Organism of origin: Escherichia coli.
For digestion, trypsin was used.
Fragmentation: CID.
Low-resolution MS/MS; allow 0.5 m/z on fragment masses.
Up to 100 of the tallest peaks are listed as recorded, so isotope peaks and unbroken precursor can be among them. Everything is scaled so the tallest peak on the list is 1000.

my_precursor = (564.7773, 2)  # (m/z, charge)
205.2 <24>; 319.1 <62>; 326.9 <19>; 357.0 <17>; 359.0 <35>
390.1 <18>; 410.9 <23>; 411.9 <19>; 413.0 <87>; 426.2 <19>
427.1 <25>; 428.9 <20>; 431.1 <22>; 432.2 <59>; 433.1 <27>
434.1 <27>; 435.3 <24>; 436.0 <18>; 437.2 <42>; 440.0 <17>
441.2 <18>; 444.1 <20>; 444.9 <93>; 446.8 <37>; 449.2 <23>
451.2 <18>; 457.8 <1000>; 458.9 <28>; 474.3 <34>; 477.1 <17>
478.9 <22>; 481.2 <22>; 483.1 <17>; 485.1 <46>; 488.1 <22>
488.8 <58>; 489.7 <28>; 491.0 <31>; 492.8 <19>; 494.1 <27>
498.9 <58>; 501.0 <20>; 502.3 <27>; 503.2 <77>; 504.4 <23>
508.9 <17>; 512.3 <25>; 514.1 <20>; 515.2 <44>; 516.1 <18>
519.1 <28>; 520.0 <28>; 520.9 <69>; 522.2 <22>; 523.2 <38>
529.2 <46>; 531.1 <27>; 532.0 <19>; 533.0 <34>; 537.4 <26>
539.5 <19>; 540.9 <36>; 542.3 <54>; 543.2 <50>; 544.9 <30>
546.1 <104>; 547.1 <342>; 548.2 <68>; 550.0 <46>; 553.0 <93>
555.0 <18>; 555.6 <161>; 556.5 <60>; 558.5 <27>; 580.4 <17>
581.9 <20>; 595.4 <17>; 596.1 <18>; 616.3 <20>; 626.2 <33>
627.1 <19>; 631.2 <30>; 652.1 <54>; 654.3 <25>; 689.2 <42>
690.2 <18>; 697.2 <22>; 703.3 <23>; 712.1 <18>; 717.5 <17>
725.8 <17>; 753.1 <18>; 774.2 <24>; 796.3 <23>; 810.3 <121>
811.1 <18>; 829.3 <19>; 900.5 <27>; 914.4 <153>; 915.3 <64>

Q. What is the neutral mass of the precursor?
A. 1127.540 Da, calculated as (m/z − 1.00728) × 2.

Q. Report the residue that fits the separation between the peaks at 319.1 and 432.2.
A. The gap comes to 113.1. The residue that fits is leucine or isoleucine (L/I), residue mass 113.1.

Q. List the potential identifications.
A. VDPQWAIHY - high

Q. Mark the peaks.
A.
* 319.1 = y2
* 432.2 = y3
* 457.8 = y7²⁺
* 503.2 = y4
* 504.4 = y4 13C
* 555.6 = prec-H2O²⁺
* 626.2 = b5
* 689.2 = y5
* 690.2 = y5 13C
* 697.2 = b6
* 810.3 = b7
* 811.1 = b7 13C
* 914.4 = y7
* 915.3 = y7 13C

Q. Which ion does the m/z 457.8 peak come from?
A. For m/z 457.8, the assignment is y7²⁺: the last 7 residues (PQWAIHY), charge 2+.

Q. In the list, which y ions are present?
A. y2, y3, y4, y5 and y7.